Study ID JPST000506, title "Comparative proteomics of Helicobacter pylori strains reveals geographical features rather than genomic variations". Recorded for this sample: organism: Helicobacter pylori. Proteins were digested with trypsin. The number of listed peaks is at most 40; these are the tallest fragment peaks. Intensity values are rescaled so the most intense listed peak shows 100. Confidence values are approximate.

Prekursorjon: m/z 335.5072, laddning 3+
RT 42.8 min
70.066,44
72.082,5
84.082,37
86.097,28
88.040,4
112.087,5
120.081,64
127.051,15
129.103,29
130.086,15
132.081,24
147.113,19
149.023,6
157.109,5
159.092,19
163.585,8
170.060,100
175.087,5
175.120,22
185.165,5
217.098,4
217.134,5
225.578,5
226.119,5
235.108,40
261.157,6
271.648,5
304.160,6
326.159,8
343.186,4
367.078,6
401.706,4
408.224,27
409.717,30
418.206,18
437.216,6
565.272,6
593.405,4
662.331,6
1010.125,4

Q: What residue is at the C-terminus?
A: Residue: arginine (R).

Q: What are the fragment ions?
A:
175.120 y1 +R
304.160 y2 +E
418.206 y3 +N
565.272 y4 +F
662.331 y5 +P
409.717 y6^2 +R
343.186 b2 +WR
157.109 y1-18
326.159 b2-17
163.585 b2-17^2
70.066 imm(P)
112.087 imm(R-17)
120.081 imm(F)
159.092 imm(W)

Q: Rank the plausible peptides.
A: WRPFNER
Match confidence: secure